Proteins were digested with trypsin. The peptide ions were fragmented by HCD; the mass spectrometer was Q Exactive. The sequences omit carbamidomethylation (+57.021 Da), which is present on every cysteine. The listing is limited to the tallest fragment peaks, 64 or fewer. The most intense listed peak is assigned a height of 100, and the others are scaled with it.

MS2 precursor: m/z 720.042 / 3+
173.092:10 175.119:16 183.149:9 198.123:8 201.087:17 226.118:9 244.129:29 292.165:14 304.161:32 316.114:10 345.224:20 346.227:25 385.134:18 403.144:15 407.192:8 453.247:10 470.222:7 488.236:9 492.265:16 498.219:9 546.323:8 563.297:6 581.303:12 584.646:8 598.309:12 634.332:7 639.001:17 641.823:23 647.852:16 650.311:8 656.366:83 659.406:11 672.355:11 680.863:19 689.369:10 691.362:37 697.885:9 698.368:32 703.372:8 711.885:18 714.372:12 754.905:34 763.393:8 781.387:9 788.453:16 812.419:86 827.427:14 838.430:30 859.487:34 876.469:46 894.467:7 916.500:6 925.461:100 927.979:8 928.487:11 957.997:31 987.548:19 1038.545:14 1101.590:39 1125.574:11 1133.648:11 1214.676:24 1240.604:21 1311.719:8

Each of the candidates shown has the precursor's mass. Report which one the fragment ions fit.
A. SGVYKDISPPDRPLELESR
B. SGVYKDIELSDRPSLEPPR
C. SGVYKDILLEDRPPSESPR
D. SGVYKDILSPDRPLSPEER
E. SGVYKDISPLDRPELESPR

SGVYKDILSPDRPLSPEER (D).

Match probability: 0.99
Peak assignments: 812.42 y14++, 876.47 b8, 754.91 y13++, 698.37 y12++, 304.16 y2, 958.00 y16++, 244.13 b3, 641.82 y11++, 639.00 y16+++, 492.27 y8++, 175.12 y1, 827.43 y7, 598.31 y10++, 714.37 prec-NH3+++, 928.49 b17++ isotope, 226.12 b3-H2O, 407.19 b4, 927.98 b17++, 650.31 b6, 763.39 b7